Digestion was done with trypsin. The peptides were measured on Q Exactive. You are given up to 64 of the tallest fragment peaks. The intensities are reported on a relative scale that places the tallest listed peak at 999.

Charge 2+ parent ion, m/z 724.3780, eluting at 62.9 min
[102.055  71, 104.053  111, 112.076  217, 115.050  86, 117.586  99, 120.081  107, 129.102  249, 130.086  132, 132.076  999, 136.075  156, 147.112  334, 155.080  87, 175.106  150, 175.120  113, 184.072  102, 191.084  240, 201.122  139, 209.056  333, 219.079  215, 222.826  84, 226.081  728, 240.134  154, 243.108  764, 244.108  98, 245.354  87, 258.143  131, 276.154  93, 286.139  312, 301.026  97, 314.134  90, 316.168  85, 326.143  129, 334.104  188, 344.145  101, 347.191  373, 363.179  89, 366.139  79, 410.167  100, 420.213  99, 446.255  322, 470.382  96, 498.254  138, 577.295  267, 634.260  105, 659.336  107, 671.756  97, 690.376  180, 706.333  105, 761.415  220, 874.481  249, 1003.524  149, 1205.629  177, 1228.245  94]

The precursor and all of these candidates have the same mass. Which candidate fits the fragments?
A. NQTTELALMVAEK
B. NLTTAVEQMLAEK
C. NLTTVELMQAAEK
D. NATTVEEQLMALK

Best fit: A
Count the b and y ions that match: 9 for A, 3 for B, 3 for C and 1 for D.

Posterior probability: 0.90
Peak identities: 243.108 [b2], 226.081 [b2-NH3], 347.191 [y3], 147.112 [y1], 446.255 [y4], 577.295 [y5], 129.102 [y1-H2O], 874.481 [y8], 761.415 [y7], 690.376 [y6], 1205.629 [y11], 1003.524 [y9], 130.086 [y1-NH3], 258.143 [y2-H2O], 326.143 [b3-H2O], 104.053 [M immonium], 276.154 [y2], 316.168 [int(ALM)], 102.055 [E immonium]